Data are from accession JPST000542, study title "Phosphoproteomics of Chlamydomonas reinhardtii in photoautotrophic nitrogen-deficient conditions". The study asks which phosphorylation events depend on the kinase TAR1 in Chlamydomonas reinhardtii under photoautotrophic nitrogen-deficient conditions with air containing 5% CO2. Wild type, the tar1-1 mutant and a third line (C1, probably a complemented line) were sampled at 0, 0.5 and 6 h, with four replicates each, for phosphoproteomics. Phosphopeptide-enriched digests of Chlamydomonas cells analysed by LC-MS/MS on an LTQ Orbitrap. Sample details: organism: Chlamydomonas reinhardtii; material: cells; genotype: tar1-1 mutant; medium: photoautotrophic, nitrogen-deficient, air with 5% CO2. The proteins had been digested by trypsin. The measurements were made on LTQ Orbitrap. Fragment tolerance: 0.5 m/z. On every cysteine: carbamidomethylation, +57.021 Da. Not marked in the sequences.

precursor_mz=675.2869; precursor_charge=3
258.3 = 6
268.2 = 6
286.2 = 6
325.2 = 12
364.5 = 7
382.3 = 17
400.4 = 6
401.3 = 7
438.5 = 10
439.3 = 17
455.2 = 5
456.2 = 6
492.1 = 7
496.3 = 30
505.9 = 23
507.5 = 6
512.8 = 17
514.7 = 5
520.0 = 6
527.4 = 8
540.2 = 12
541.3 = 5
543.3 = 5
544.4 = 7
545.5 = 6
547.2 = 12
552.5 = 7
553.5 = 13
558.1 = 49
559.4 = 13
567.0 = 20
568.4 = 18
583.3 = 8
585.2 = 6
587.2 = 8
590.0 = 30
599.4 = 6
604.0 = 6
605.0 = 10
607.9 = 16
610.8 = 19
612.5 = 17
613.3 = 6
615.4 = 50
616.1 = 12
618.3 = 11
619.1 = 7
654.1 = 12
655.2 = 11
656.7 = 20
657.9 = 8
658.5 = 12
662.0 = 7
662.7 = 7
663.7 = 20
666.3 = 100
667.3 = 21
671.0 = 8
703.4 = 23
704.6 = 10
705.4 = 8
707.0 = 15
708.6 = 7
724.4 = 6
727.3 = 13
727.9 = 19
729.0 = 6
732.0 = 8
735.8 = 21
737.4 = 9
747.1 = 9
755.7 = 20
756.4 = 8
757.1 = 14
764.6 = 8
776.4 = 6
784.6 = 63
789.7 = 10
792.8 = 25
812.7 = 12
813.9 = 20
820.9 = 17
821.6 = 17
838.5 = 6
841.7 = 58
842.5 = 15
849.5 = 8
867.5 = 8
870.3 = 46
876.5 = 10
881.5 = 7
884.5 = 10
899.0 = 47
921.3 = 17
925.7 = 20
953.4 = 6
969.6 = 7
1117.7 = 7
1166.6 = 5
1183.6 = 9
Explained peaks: 286.2: b5; 325.2: b6-H2O; 496.3: b9-H2O; 612.5: b16++; 666.3: b11-H2O; 667.3: b11-H2O iso1; 671.0: y12++; 703.4: y7-H3PO4; 704.6: y7-H3PO4 iso1; 707.0: y14-H3PO4++; 727.3: y13++; 755.7: y14++; 784.6: y15++; 812.7: y16++; 820.9: y18-H3PO4++; 841.7: y17++; 849.5: y19-H3PO4++; 870.3: y18++; 876.5: b22-H3PO4++; 921.3: y8-NH3; 925.7: b22++
Likeliest peptide: GGGGGGGGGGLPAM(ox)SHAGS(ph)M(ox)ALR (confidence 0.98)
Mods: oxidation on M14, phosphorylation on S19 and oxidation on M20
Formula: C76H127N28O31PS2
Calculated mass: 2022.8401 Da
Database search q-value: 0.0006
Neutral mass: 2022.839 Da
Order not shown by the fragments: P12-H16, A17-L22